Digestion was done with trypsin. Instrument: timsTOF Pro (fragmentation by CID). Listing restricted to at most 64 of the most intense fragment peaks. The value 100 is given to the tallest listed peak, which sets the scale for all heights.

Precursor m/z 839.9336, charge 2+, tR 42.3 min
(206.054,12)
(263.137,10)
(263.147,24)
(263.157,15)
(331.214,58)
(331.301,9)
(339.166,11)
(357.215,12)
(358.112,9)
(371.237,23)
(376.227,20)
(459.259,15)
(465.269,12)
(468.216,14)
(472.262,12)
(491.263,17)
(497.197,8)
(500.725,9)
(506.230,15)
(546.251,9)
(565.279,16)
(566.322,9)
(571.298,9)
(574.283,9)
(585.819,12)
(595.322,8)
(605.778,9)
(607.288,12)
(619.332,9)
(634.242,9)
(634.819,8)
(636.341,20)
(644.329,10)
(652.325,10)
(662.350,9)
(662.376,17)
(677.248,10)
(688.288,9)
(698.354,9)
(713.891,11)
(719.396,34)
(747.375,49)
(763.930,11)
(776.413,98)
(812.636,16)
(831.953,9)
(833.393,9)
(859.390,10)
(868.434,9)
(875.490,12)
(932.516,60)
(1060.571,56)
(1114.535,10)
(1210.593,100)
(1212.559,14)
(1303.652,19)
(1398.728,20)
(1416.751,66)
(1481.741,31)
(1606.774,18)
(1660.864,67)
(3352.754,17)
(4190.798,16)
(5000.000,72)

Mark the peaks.
263.137 = b2, 331.214 = y3, 376.227 = b3, 491.263 = b4, 585.819 = y12-H2O++, 652.325 = y13++, 662.376 = y6, 719.396 = y7, 747.375 = b6, 776.413 = y8, 875.490 = y9, 932.516 = y10, 1060.571 = y11, 1303.652 = y13, 1398.728 = y14-H2O, 1416.751 = y14

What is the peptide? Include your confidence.
YVLDQQGVGGSMIGVR - confident, 99%

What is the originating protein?
(thale cress) hypothetical protein (AT9943_LOCUS7852, A0A7G2EEC1), residues 319 to 334 (not unique: other genes encoding it, 4).